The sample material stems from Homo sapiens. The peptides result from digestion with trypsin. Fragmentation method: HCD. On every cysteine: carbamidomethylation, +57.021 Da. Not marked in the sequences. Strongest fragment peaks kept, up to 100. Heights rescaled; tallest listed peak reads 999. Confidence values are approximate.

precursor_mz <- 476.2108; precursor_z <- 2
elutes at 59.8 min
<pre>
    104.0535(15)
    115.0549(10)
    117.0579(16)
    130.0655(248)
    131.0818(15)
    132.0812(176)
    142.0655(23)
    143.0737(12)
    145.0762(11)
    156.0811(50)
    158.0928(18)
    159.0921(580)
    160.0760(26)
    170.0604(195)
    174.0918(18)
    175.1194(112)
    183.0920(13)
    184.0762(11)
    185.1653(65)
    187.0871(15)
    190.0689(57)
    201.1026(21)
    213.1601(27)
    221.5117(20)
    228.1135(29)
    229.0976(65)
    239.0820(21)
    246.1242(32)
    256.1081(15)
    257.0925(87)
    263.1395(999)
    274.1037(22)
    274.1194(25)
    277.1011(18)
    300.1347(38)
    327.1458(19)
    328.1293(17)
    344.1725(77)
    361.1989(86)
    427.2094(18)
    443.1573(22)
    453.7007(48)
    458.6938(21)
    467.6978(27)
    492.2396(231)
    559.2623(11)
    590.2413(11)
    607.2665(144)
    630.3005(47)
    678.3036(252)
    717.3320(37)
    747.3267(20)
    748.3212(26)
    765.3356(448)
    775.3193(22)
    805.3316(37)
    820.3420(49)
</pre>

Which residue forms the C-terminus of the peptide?
Residue: arginine (R).

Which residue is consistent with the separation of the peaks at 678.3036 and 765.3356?
The spacing comes out at 87.0320. That corresponds to serine (S), residue mass 87.0320.

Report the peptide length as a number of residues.
7 residues in total.

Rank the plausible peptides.
WSADMWR, probability 99%

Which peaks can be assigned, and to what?
159.09 (imm. W), 765.34 (y6), 678.30 (y5), 492.24 (y3), 607.27 (y4), 175.12 (y1), 361.20 (y2), 344.17 (y2-17), 246.12 (a2), 467.70 (p-17^2), 274.12 (b2), 274.10 (int(SAD)), 747.33 (y6-18), 327.15 (b3-18), 158.09 (y1-17), 256.11 (b2-18), 104.05 (imm. M), 590.24 (y4-17)